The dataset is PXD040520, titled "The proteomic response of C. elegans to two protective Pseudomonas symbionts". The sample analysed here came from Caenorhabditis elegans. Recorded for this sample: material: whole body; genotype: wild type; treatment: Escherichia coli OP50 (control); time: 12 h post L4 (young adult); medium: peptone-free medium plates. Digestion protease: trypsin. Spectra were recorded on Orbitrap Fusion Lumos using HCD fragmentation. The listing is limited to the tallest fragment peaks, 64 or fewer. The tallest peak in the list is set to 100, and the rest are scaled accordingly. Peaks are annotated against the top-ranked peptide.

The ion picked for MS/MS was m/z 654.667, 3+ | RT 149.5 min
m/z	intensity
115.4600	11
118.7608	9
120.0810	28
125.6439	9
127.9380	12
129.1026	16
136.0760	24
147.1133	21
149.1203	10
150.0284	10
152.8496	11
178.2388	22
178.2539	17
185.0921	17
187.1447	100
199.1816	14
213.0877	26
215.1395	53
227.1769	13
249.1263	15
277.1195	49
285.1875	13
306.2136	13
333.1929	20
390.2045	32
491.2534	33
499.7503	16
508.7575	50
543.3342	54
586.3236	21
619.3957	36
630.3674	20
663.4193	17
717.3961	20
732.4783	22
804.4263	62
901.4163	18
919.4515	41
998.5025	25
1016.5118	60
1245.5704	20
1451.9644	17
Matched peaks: 147.1133 [y1 +K], 333.1929 [y2 +W], 543.3342 [y4 +PL], 630.3674 [y5 +S], 717.3961 [y6 +S], 804.4263 [y7 +S], 919.4515 [y8 +D], 1016.5118 [y9 +P], 508.7575 [y9++], 1245.5704 [y11 +DN], 215.1395 [b2 +TL], 491.2534 [b4 +FE], 129.1026 [y1-H2O], 998.5025 [y9-H2O], 499.7503 [y9-H2O++], 586.3236 [b5-H2O], 187.1447 [a2], 185.0921 [int. SP], 199.1816 [int. II-CO], 213.0877 [int. PD], 227.1769 [int. II], 249.1263 [int. FE-CO], 277.1195 [int. FE], 390.2045 [int. LFE], 120.0810 [Imm-F]
Sequences that fit:
  TLFEIIDNPDSSSPLWK	99%
Mods: none
Chemical formula: C90H136N20O29
Calculated monoisotopic mass: 1960.9782 Da
Bonds covered: 11 of 16
Taxon: Caenorhabditis elegans
Observed mass: 1960.979 Da